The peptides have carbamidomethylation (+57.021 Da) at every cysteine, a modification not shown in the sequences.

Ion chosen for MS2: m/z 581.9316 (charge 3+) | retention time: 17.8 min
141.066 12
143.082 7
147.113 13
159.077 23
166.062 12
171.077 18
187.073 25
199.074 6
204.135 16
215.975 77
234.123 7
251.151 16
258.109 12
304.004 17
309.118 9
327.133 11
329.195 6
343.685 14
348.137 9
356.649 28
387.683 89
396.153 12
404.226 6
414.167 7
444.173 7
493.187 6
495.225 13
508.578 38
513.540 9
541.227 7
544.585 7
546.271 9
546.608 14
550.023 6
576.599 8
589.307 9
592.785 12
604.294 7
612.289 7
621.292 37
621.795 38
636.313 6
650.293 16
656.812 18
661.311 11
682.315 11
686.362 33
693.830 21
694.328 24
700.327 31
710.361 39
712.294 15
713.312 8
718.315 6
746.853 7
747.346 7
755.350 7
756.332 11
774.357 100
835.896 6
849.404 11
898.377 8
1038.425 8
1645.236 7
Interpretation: ESQSAGGEERPPEADGK
Conf.: 90%
Elemental formula: C69H110N22O31
Calculated mass: 1742.7707 Da
Intensity explained: 19%
Bonds covered: 7 of 16
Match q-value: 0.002
Taxon: Bos taurus
Order not fixed by the main ion series: E1-Q3, G7-A14
Ion assignments: {"147.113": "y1+", "199.074": "b2-H2O+", "204.135": "y2+", "327.133": "b3-H2O+", "414.167": "b4-H2O+", "592.785": "y11++", "612.289": "y12-H2O++", "621.292": "y12++", "621.795": "y12++ isotope", "656.812": "y13++", "700.327": "y14++", "713.312": "b14++", "755.350": "y15-H2O++"}

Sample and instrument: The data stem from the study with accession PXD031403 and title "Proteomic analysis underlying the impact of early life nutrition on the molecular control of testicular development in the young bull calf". Origin (species): Bos taurus. Testis tissue homogenized, digested with PreOmics iST kit; label-free DDA on Q Exactive HF-X with M-Class UPLC, C18 column, 85 min gradient. Conditions of this sample: material: testes parenchyma. Digestion enzyme: trypsin. Which fragmentation method? HCD.